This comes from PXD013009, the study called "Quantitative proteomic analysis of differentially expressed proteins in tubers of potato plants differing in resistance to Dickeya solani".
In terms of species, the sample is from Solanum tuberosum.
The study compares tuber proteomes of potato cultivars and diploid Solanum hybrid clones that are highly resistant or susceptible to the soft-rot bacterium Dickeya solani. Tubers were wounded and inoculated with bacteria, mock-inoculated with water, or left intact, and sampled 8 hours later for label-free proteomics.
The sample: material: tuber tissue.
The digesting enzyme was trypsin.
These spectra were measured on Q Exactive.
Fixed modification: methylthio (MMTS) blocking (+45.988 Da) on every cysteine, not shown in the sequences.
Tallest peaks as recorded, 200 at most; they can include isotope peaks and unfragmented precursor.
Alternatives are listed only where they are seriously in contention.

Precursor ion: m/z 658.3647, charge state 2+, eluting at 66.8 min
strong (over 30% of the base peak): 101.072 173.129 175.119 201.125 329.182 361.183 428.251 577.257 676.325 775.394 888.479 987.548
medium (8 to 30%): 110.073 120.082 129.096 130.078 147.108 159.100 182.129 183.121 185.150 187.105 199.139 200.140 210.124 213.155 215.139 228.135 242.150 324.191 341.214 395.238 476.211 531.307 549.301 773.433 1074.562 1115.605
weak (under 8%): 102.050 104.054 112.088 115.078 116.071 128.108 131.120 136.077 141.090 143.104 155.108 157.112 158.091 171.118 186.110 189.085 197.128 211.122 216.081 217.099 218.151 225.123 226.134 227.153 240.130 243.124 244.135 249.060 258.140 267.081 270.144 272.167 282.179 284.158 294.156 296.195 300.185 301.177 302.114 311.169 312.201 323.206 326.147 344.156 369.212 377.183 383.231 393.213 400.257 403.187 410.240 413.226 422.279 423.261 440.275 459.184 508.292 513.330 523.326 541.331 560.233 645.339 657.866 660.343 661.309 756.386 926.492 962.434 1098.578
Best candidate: SIQVIVVTDGER - 0.99
Error: +0.4 ppm
Neutral mass: 1314.715 Da
Order not fixed by the main ion series: S1-I2, G10-E11
Assignments: 101.072 Imm-Q; 112.088 Imm-R-NH3; 158.091 y1-NH3; 173.129 a2; 175.119 y1; 200.140 QV-CO internal; 201.125 b2; 228.135 QV internal; 242.150 IQ internal; 311.169 b3-H2O; 329.182 b3; 344.156 y3-NH3; 361.183 y3; 400.257 a4; 410.240 b4-H2O; 428.251 b4; 459.184 y4-NH3; 476.211 y4; 523.326 b5-H2O; 541.331 b5; 549.301 y10-H2O²⁺; 560.233 y5-NH3; 577.257 y5; 676.325 y6; 775.394 y7; 888.479 y8; 987.548 y9; 1098.578 y10-NH3; 1115.605 y10